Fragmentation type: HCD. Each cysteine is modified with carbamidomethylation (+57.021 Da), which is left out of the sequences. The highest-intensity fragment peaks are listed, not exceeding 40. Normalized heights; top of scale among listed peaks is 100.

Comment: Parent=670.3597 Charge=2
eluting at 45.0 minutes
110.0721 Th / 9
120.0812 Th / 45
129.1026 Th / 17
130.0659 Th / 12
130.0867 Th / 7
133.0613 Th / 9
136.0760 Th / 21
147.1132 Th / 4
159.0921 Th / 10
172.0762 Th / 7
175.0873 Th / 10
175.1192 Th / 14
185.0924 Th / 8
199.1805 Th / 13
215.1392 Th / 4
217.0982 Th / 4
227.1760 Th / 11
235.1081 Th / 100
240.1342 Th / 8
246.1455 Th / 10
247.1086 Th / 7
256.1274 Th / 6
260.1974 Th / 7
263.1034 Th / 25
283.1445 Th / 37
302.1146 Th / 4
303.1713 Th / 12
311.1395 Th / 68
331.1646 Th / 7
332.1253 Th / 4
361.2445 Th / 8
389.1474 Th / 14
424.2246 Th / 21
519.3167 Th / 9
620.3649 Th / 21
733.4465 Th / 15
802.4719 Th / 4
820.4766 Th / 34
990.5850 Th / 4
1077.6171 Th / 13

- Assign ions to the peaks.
  Imm-F	120.0812
y1-H2O	129.1026
y1-NH3	130.0867
y1	147.1132
LT internal	215.1392
a2	235.1081
y2	260.1974
b2	263.1034
b3-H2O	332.1253
y3	361.2445
b4-H2O	389.1474
y5	519.3167
y6	620.3649
y7	733.4465
y8-H2O	802.4719
y8	820.4766
y10	990.5850
y11	1077.6171

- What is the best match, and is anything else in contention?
  DFSGLSLTSATLK
Estimated probability: 99%
Close rivals: n/a

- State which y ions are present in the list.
  y1, y2, y3, y5, y6, y7, y8, y10 and y11.

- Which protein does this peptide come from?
  Adhesion G-protein coupled receptor G5 (ADGRG5, Q8IZF4), residues 83 to 95.